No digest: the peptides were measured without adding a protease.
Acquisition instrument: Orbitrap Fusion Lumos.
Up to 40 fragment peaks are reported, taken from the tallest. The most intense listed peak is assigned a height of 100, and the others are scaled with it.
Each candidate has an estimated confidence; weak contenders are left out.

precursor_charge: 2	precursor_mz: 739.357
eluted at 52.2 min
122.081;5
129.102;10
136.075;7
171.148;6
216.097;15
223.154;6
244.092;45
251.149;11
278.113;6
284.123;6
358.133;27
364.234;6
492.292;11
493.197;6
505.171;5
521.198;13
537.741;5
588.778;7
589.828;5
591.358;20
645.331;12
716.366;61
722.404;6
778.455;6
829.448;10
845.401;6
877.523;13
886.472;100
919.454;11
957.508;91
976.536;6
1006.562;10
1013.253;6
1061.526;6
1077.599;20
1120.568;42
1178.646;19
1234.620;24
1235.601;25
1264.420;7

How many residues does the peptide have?
Number of residues: 15.

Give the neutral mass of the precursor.
Result 1476.699 Da; calc: (m/z − 1.00728) × 2.

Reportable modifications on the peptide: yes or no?
Modifications to report: none.

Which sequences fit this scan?
NENYAGIAARDVAGG 99%

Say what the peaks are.
886.47 y10, 957.51 y11, 716.37 y8, 244.09 b2, 1120.57 y12, 358.13 b3, 1234.62 y13, 216.10 a2, 521.20 b4, 645.33 y7, 829.45 y9, 136.08 immonium Y, 278.11 int(NY)

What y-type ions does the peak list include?
y7, y8, y9, y10, y11, y12 and y13.

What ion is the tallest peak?
m/z 886.472: y10, the last 10 residues (GIAARDVAGG), charge 1+.

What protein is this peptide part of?
Talin-1 (TLN1, Q9Y490, Homo sapiens), residues 1113 to 1127.

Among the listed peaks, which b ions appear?
b2, b3 and b4.